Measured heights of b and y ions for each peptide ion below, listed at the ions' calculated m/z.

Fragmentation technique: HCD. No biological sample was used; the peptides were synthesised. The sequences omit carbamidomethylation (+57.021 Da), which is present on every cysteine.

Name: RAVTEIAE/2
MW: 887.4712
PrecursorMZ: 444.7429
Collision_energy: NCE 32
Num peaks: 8
148.060 460 y1
219.098 280 y2
228.146 10 b2
327.214 20 b3
428.262 40 b4
557.304 999 b5
670.388 410 b6
741.425 190 b7

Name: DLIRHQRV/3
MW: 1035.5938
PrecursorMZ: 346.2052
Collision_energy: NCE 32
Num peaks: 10
118.086 25 y1
229.118 25 b2
270.156 112 y4++
274.187 37 y2
348.207 250 y5++
402.246 162 y3
404.749 999 y6++
461.291 112 y7++
498.303 25 b4
539.305 250 y4

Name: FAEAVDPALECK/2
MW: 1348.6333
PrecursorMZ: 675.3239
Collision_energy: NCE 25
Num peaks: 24
147.113 30 y1
219.113 659 b2
307.143 180 y2
348.155 410 b3
359.184 60 y6++
416.697 50 y7++
419.193 480 b4
436.186 150 y3
466.231 10 y8++
518.261 180 b5
549.270 70 y4
566.271 90 y10++
601.790 40 y11++
620.307 40 y5
633.288 130 b6
717.360 999 y6
801.378 10 b8
832.387 959 y7
914.462 40 b9
931.455 649 y8
1002.492 519 y9
1043.504 30 b10
1131.535 430 y10
1202.572 80 y11

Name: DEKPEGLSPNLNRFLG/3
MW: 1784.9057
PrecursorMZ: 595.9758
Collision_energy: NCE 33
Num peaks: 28
189.123 140 y2
245.077 110 b2
328.648 20 b6++
336.192 20 y3
360.214 20 y6++
373.172 50 b3
385.190 20 b7++
428.706 110 b8++
465.761 999 y8++
470.225 10 b4
477.232 30 b9++
492.293 100 y4
509.277 80 y9++
590.796 20 b11++
594.330 40 y11++
599.267 40 b5
606.336 500 y5
656.289 240 b6
707.378 20 y13++
719.420 390 y6
725.868 100 b13++
769.373 310 b7
799.402 90 b14++
833.463 380 y7
856.405 270 b8
930.516 420 y8
1017.548 40 y9
1067.500 50 b10

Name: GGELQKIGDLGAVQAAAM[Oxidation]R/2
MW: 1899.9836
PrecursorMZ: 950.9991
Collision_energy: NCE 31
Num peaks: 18
115.050 111 b2
175.119 222 y1
244.093 777 b3
357.177 666 b4
485.235 444 b5
613.330 222 b6
663.324 111 y6
708.885 222 y14++
726.414 999 b7
783.436 222 b8
890.451 333 y9
898.463 333 b9
1003.535 444 y10
1011.547 222 b10
1118.562 111 y11
1175.584 888 y12
1288.668 666 y13
1416.763 111 y14

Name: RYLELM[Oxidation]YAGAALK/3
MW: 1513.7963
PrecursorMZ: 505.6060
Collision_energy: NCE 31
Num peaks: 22
147.113 140 y1
260.197 110 y2
281.653 20 b4++
320.172 30 b2
331.234 90 y3
338.195 50 b5++
347.200 30 y7++
402.271 50 y4
411.713 130 b6++
420.718 40 y8++
433.256 140 b3
459.293 539 y5
477.260 50 y9++
493.244 10 b7++
530.330 470 y6
557.273 10 b9++
562.298 879 b4
675.382 999 b5
693.393 779 y7
822.418 350 b6
840.428 90 y8
985.481 50 b7

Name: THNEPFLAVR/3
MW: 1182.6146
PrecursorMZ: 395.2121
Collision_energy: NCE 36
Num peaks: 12
175.119 999 y1
239.114 579 b2
241.603 10 b4++
274.187 150 y2
290.130 20 b5++
345.224 739 y3
353.157 290 b3
458.309 599 y4
482.199 390 b4
579.252 60 b5
605.377 100 y5
726.321 20 b6

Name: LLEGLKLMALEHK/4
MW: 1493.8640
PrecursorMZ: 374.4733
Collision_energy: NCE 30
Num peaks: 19
142.589 40 y2++
147.113 669 y1
227.175 300 b2
263.653 70 y4++
284.172 999 y2
299.171 50 y5++
356.218 30 b3
364.692 50 y6++
413.214 380 y3
485.281 180 y8++
526.298 470 y4
541.823 50 y9++
570.334 470 y10++
597.336 919 y5
634.855 360 y11++
728.376 679 y6
767.503 60 b7
841.460 639 y7
969.555 190 y8

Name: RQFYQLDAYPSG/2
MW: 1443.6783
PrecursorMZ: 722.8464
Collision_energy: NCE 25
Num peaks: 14
163.071 10 y2
260.124 999 y3
418.724 10 b6++
423.187 80 y4
476.238 70 b7++
511.756 80 b8++
593.288 20 b9++
595.299 20 b4
641.814 20 b10++
723.357 70 b5
836.441 30 b6
951.468 80 b7
1022.505 260 b8
1185.569 939 b9

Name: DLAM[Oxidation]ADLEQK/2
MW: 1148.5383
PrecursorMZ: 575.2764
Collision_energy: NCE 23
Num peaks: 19
147.113 100 y1
229.118 500 b2
275.171 110 y2
300.155 310 b3
404.214 100 y3
425.702 130 y7++
447.191 200 b4
461.221 999 y8++
517.298 100 y4
517.763 70 y9++
518.228 70 b5
632.325 210 y5
633.255 30 b6
703.362 569 y6
746.339 50 b7
850.398 490 y7
875.382 50 b8
921.435 569 y8
1003.440 30 b9